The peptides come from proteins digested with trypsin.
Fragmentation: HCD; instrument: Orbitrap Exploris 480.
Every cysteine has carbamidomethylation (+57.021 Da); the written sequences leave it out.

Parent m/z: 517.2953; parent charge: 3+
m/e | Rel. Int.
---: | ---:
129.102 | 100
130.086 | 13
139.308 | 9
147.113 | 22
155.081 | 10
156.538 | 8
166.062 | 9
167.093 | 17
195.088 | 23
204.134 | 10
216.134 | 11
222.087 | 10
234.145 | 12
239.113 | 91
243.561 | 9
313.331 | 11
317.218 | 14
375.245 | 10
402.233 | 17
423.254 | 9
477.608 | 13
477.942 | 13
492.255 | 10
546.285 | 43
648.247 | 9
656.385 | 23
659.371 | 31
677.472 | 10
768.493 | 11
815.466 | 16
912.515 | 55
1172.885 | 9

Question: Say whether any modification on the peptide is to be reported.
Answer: No, none to report.

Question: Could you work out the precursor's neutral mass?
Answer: 1548.864 Da; that is (m/z − 1.00728) times 3.

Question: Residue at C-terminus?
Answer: It is lysine (K).

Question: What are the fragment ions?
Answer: y1-H2O 129.102, y1-NH3 130.086, y1 147.113, int(PG) 155.081, y2-H2O 216.134, y2 234.145, b2 239.113, y4 402.233, b5-H2O 492.255, y6 546.285, y14²⁺ 656.385, y7 659.371, y9 815.466, y10 912.515

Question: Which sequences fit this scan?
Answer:
#1 THTGLKPGVISGPASK (high)